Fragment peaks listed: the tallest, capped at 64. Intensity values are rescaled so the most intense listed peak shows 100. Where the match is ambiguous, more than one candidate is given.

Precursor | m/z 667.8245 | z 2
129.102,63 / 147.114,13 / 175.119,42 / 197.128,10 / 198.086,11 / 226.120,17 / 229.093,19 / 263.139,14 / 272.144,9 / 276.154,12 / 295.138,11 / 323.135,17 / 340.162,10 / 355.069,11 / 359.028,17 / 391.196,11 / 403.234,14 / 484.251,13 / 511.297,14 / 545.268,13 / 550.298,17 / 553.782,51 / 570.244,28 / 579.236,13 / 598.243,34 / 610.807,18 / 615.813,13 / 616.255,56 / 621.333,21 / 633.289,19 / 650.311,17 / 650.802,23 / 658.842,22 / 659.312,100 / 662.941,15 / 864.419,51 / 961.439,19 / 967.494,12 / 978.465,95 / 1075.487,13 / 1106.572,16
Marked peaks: y1 175.119 | b2 229.093 | b3-NH3 340.162 | y3 403.234 | y9-NH3++ 545.268 | y4 550.298 | y9++ 553.782 | y10++ 610.807 | y5 621.333 | prec-NH3++ 659.312 | y7 864.419 | y8-NH3 961.439 | y8 978.465 | y9 1106.572
Best match: NNKNNEAFLDR (99%)
PTMs: none
Chemical formula: C55H87N19O20
Precursor error: -2.3 ppm
Share of listed intensity explained: 49%
Bonds covered: 8 of 10
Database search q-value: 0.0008
Order not fixed by the main ion series: N5-E6, L9-D10

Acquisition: Proteolysis: trypsin. Spectra from LTQ Orbitrap Elite, fragmentation method HCD.